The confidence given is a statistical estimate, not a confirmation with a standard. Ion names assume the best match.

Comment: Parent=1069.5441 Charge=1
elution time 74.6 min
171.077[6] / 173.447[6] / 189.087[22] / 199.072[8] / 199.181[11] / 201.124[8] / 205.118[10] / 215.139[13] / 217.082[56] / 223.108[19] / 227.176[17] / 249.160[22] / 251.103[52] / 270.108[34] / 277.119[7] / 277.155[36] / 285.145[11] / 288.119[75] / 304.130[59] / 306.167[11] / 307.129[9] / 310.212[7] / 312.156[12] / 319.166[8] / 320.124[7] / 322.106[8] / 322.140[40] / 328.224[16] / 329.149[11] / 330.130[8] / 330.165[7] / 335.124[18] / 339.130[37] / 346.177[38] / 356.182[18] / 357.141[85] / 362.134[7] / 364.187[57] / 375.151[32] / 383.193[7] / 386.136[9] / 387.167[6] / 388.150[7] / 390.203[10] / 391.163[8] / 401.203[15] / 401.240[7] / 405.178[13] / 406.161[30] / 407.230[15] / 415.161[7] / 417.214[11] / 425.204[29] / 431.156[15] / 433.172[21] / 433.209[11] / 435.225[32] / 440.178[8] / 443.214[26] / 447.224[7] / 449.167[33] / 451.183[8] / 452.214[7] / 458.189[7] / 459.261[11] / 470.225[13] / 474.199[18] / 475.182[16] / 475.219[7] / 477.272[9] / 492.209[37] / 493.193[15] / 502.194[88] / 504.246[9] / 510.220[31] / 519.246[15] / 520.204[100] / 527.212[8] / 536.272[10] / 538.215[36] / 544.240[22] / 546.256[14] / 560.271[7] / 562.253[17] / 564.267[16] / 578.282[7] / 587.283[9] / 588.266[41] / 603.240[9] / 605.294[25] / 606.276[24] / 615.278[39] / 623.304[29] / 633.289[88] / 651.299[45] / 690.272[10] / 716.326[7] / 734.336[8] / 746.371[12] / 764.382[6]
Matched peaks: 205.12 is y2; 306.17 is y3; 217.08 is b2; 288.12 is b3; 375.15 is b4; 538.22 is b5; 651.30 is b6; 764.38 is b7; 401.24 is y4-H2O; 520.20 is b5-H2O; 633.29 is b6-H2O; 746.37 is b7-H2O; 189.09 is a2; 510.22 is a5; 623.30 is a6; 304.13 is internal ASY-H2O; 310.21 is internal LIT-H2O; 322.14 is internal ASY; 328.22 is internal LIT; 346.18 is internal SYL-H2O; 364.19 is internal SYL; 435.23 is internal ASYL; 451.18 is internal EASY; 477.27 is internal SYLI
Plausible peptides:
#1 SEASYLITSV, probability 0.99
Precursor mass error: +2.7 ppm
Bond coverage: 7 of 9
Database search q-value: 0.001
Protein's organism: Homo sapiens

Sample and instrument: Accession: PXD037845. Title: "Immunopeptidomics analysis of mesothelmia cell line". The sample under study is from Homo sapiens. These peptides were analyzed without prior protease digestion. MS instrument: Orbitrap Fusion.